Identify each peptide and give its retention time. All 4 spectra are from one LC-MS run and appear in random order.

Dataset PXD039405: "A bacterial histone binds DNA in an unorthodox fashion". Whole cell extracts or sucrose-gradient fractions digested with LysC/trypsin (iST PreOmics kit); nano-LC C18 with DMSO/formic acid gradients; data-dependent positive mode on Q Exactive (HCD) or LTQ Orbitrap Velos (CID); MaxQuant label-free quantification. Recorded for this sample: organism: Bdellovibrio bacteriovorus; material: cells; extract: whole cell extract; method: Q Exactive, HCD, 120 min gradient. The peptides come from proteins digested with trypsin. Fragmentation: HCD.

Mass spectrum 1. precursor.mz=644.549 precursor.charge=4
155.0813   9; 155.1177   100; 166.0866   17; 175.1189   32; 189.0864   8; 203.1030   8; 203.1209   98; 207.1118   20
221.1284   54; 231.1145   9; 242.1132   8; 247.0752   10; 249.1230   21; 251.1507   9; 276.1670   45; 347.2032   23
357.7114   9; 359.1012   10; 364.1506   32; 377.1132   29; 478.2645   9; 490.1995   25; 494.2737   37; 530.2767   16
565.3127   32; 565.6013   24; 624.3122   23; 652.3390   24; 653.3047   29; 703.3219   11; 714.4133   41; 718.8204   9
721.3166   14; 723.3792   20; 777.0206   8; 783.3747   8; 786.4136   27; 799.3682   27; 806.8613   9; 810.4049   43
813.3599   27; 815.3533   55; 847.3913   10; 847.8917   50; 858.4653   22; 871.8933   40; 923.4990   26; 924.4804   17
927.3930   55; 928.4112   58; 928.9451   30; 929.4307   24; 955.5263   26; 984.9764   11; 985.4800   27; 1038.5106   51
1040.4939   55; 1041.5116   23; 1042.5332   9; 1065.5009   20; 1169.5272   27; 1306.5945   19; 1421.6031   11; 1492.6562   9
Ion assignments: [(175.12, "y(1)"), (276.17, "y(2)"), (347.20, "y(3)"), (494.27, "y(4)"), (565.31, "y(5)"), (652.34, "y(6)"), (927.39, "y(8)"), (1040.49, "y(9)"), (1169.53, "y(10)"), (1306.59, "y(11)"), (1421.60, "y(12)"), (1492.66, "y(13)"), (815.35, "y(14)^2+"), (871.89, "y(15)^2+"), (984.98, "y(17)^2+"), (231.11, "b(2)"), (1065.50, "b(9)-H2O"), (203.12, "a(2)"), (359.10, "internal DTC(cam)-H2O"), (377.11, "internal DTC(cam)"), (490.20, "internal DTC(cam)L")]
Hits:
#1 VMDTC(cam)LILHADHELN(deam)C(cam)SAFATR | 0.98
Recorded at 113.1 min

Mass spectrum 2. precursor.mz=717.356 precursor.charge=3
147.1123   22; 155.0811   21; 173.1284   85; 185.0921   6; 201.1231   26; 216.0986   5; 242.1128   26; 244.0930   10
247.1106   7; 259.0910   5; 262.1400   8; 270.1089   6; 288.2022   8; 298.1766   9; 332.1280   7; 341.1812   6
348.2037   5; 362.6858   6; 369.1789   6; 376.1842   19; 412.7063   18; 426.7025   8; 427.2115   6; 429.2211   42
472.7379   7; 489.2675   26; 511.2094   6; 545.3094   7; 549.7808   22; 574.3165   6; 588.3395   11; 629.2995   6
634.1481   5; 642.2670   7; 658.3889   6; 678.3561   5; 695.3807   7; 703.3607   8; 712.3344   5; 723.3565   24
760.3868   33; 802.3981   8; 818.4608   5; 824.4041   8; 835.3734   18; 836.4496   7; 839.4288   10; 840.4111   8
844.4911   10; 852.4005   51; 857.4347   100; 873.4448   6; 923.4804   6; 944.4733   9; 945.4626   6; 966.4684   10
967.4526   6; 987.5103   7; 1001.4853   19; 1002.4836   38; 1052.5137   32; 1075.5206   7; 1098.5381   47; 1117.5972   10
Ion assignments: [(147.11, "y(1)"), (262.14, "y(2)"), (376.18, "y(3)"), (489.27, "y(4)"), (588.34, "y(5)"), (703.36, "y(6)"), (760.39, "y(7)"), (857.43, "y(8)"), (429.22, "y(8)^2+"), (944.47, "y(9)"), (472.74, "y(9)^2+"), (1001.49, "y(10)"), (1098.54, "y(11)"), (549.78, "y(11)^2+"), (201.12, "b(2)"), (298.18, "b(3)"), (695.38, "b(6)"), (348.20, "b(6)^2+"), (923.48, "b(8)"), (1052.51, "b(9)"), (1002.48, "b(19)^2+"), (839.43, "y(8)-H2O"), (840.41, "y(8)-NH3"), (966.47, "y(18)-H2O^2+"), (173.13, "a(2)"), (155.08, "internal PG"), (185.09, "internal SP"), (216.10, "internal NE-CO"), (242.11, "internal PGS"), (244.09, "internal NE"), (270.11, "internal PGD"), (369.18, "internal PGDV"), (723.36, "internal PIHFNN")]
Hits:
#1 SLPIHFNNEPGSPGDVLNDK | 0.99
Recorded at 101.5 min

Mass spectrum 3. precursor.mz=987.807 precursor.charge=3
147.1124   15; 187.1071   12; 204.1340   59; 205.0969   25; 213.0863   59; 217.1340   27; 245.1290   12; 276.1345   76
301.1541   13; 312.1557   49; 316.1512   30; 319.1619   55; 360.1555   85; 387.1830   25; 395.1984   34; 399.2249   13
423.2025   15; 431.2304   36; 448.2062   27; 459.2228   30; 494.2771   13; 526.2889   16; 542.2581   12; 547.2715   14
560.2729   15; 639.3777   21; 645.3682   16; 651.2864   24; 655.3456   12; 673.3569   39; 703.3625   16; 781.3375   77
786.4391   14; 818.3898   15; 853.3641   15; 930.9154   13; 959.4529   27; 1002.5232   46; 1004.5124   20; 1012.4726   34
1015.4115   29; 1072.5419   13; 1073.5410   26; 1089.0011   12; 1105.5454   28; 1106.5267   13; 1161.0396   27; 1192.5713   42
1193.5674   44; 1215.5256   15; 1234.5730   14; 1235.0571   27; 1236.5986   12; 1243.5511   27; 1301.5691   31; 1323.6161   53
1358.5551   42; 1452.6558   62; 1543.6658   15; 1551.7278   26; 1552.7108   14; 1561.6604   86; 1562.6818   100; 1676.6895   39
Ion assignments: [(147.11, "y(1)"), (204.13, "y(2)"), (319.16, "y(3)"), (448.21, "y(4)"), (547.27, "y(5)"), (703.36, "y(7)"), (818.39, "y(8)"), (1012.47, "y(10)"), (1301.57, "y(13)"), (651.29, "y(13)^2+"), (1561.66, "y(15)"), (781.34, "y(15)^2+"), (1676.69, "y(16)"), (930.92, "y(18)^2+"), (245.13, "b(2)"), (360.16, "b(3)"), (459.22, "b(4)"), (560.27, "b(5)"), (673.36, "b(6)"), (786.44, "b(7)"), (1002.52, "b(9)"), (187.11, "y(2)-NH3"), (1543.67, "y(15)-H2O"), (1192.57, "y(23)-H2O^2+"), (542.26, "b(5)-H2O"), (655.35, "b(6)-H2O"), (217.13, "a(2)"), (431.23, "a(4)"), (213.09, "internal PD"), (312.16, "internal PDV"), (316.15, "internal DVT"), (399.22, "internal DVAL"), (526.29, "internal PDVTL")]
Hits:
#1 FPDVTLITDVALDPYSSDGHDGVVEN(deam)GK | 0.99
Recorded at 133.9 min

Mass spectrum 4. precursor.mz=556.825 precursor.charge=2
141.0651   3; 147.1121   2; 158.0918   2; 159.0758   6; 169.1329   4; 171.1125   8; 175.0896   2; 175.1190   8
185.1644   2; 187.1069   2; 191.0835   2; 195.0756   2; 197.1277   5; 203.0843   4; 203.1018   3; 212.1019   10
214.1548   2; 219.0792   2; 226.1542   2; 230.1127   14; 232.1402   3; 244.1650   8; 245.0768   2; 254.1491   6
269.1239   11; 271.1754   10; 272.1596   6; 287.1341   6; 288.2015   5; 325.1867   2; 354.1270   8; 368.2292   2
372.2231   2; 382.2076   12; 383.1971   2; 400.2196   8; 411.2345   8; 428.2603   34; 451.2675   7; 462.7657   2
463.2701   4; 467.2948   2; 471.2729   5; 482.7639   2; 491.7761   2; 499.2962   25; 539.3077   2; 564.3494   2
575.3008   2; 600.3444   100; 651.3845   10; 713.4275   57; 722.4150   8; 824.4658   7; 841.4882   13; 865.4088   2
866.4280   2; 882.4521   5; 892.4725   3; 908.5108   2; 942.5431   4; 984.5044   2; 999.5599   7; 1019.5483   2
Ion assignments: [(175.12, "y(1)"), (232.14, "y(2)"), (428.26, "y(4)"), (499.30, "y(5)"), (600.34, "y(6)"), (713.43, "y(7)"), (841.49, "y(8)"), (942.54, "y(9)"), (999.56, "y(10)"), (171.11, "b(2)"), (272.16, "b(3)"), (400.22, "b(4)"), (158.09, "y(1)-NH3"), (411.23, "y(4)-NH3"), (824.47, "y(8)-NH3"), (462.77, "y(9)-H2O^2+"), (254.15, "b(3)-H2O"), (382.21, "b(4)-H2O"), (383.20, "b(4)-NH3"), (244.17, "a(3)"), (372.22, "a(4)"), (141.07, "internal GT-H2O"), (159.08, "internal GT"), (169.13, "internal PV-CO"), (197.13, "internal PV"), (212.10, "internal TQ-H2O"), (230.11, "internal TQ"), (269.12, "internal GTQ-H2O"), (287.13, "internal GTQ"), (325.19, "internal APVG")]
Hits:
#1 LGTQITAPVGR | 0.99
Recorded at 69.3 min